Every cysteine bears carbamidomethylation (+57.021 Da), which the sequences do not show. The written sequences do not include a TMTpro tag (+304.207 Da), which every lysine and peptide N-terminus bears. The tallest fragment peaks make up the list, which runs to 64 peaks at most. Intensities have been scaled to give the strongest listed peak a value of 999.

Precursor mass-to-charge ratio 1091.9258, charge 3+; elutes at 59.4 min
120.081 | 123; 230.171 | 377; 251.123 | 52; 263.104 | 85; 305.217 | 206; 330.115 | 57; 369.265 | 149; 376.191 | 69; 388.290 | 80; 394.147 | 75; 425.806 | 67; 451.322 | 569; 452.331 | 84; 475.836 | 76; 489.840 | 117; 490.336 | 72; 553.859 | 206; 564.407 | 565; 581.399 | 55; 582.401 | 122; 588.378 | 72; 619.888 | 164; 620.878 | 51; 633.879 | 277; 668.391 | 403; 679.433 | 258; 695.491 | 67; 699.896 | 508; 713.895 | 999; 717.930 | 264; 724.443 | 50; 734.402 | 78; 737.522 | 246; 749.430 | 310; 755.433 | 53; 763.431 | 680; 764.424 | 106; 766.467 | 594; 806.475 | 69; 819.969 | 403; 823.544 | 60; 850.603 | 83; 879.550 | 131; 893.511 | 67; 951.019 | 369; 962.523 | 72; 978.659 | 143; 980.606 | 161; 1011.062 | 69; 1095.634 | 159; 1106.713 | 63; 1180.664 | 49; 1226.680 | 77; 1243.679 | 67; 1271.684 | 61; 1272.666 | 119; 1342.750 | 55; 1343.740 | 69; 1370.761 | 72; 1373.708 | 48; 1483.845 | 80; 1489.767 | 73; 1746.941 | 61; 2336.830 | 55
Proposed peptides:
#1 KLQQCCVIFDFMDTLSDLK, 0.99
Calculated mass: 3272.7429 Da
Bonds covered: 18 of 18
Organism: Mus musculus
Neutral mass: 3272.756 Da
Residues whose order the peaks leave open: none
Fragment assignments:
  120.081 F immonium
  263.104 FD internal
  305.217 tag ion
  369.265 b1^2+
  376.191 IFD internal
  394.147 DFM internal
  425.806 b2^2+
  451.322 y1
  489.840 b3^2+
  553.859 b4^2+
  564.407 y2
  633.879 b5^2+
  679.433 y3
  713.895 b6^2+
  737.522 b1
  749.430 y4-NH3
  763.431 b7^2+
  766.467 y4
  819.969 b8^2+
  850.603 b2
  879.550 y5
  893.511 b9^2+
  951.019 b10^2+
  978.659 b3
  980.606 y6
  1095.634 y7
  1106.713 b4
  1226.680 y8
  1373.708 y9

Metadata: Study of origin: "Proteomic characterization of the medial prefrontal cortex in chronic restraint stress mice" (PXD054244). The sample was sourced from Mus musculus. Sample conditions: material: medial prefrontal cortex. Protease used: trypsin. The instrument in this experiment was Orbitrap Fusion Lumos.